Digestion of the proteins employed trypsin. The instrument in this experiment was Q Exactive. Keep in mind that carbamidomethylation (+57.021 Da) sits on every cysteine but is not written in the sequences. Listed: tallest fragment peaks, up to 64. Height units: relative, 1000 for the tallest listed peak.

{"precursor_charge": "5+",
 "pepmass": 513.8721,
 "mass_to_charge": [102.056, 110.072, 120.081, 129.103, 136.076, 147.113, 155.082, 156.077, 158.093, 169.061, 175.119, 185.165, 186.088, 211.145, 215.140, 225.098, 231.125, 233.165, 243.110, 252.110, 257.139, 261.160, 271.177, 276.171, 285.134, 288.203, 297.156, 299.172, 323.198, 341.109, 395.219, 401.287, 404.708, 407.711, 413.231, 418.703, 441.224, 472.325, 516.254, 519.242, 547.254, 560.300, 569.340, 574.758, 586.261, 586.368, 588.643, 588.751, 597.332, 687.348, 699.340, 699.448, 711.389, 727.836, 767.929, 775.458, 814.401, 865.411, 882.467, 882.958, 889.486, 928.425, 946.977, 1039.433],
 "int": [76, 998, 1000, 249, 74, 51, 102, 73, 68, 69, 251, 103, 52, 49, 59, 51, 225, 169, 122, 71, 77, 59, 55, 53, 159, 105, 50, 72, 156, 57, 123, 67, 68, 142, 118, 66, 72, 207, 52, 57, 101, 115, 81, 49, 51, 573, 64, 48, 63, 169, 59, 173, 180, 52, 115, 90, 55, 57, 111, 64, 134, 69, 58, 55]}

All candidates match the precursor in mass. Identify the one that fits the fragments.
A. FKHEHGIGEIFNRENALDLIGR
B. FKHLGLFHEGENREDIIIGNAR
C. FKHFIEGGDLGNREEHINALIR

C, that is, FKHFIEGGDLGNREEHINALIR.

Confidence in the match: 99%
Fragment matches: 102.06: imm. E, 110.07: imm. H, 120.08: imm. F, 158.09: y1-17, 175.12: y1, 186.09: internal NA, 233.17: internal FI-28, 257.14: internal HF-28, 261.16: internal FI, 271.18: y2-17, 276.17: b2, 285.13: internal HF, 288.20: y2, 299.17: internal INA, 395.22: b3-18, 401.29: y3, 413.23: b3, 472.33: y4, 516.25: b9^2, 560.30: b4, 569.34: y5-17, 586.37: y5, 588.64: y16^3, 699.45: y6, 711.39: y12^2, 767.93: y13^2, 865.41: b15^2, 882.47: y16^2, 946.98: y17^2